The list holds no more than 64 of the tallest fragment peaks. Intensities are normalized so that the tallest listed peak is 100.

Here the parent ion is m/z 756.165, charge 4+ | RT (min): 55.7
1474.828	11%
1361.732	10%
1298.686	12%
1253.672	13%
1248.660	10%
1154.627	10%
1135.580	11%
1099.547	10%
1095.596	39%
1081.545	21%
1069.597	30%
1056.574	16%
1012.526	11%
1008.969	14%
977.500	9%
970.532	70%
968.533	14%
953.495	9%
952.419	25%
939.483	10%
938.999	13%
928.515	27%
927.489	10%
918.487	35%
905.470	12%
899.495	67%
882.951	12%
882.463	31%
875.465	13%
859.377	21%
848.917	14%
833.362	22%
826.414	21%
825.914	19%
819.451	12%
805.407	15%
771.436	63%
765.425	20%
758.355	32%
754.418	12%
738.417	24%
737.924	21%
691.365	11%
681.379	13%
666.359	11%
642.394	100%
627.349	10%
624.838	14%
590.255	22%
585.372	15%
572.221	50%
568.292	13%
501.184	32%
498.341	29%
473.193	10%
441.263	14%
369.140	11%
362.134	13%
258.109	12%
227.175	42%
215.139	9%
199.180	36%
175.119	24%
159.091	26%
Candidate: ILVDLSNPGGRPALAYESVVAQEGSPILR - 90%
Theoretical neutral mass: 3020.6295 Da; Matched intensity: 46%; Backbone bonds with an ion: 12 of 28; From protein: Plexin-A1 (PLXNA1, Q9UIW2); Protein positions: 460-488; Taxon: Homo sapiens
Labelled peaks:
y1: 175.119
y4: 498.341
y5: 585.372
y6: 642.394
y7: 771.436
y8: 899.495
y9: 970.532
y10: 1069.597
b2: 227.175
b15: 1474.828
b15^2: 737.924
b16^2: 819.451
b18^2: 927.489
y7-NH3: 754.418
y8-NH3: 882.463
y9-NH3: 953.495
b17-NH3^2: 875.465
b18-H2O^2: 918.487
a2: 199.180
int QE: 258.109

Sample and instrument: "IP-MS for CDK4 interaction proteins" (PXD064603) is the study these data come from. The sample comes from Homo sapiens. The sample: strain: HEK-293T; material: cells; genotype: Flag empty vector; treatment: anti-Flag immunoprecipitation; time: 48 h after transfection; extract: Flag M2-agarose pull-down, SDS-PAGE. The proteins underwent trypsin digestion. Acquisition: HCD on Orbitrap Fusion Lumos.